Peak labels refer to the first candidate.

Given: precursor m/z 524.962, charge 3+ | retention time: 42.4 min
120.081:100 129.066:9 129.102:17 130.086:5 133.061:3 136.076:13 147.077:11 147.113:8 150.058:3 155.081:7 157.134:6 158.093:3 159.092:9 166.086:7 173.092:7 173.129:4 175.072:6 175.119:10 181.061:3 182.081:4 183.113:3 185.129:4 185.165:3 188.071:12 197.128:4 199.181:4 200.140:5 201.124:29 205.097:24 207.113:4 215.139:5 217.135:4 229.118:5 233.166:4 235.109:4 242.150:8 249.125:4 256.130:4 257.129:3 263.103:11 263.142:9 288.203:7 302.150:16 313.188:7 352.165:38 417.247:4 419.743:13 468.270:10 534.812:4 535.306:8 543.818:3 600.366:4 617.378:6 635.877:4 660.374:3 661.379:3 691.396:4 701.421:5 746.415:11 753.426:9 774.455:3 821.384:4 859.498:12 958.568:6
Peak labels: y1-H2O (129.10), y1-NH3 (130.09), a2 (147.08), y1 (147.11), b2 (175.07), y3-NH3(2+) (200.14), y9-H2O(2+) (534.81), y9-NH3(2+) (535.31), y9(2+) (543.82), y10(2+) (600.37), y5 (617.38), y11(2+) (635.88), y12-NH3(2+) (691.40), y6 (746.42), y7 (859.50), y8 (958.57)
Proposed peptide: SSQALQVLENSLRK (firm)
Monoisotopic mass: 1571.8631 Da
Share of listed intensity explained: 20%
Bonds covered: 9 of 13
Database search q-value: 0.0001
From protein: Glycine N-acyltransferase-like protein Keg1 (Keg1, Q9DCY0)
Protein's organism: Mus musculus
Termini: one end was not made by the enzyme

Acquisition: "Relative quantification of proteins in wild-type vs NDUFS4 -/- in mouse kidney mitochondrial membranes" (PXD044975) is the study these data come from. The material is from Mus musculus. Sample conditions: material: kidney mitochondrial membranes; genotype: Ndufs4 knockout (-/-); health: Leigh syndrome model; time: age 4-5 weeks. Digestion of the proteins employed trypsin. Measured on Q Exactive HF (HCD).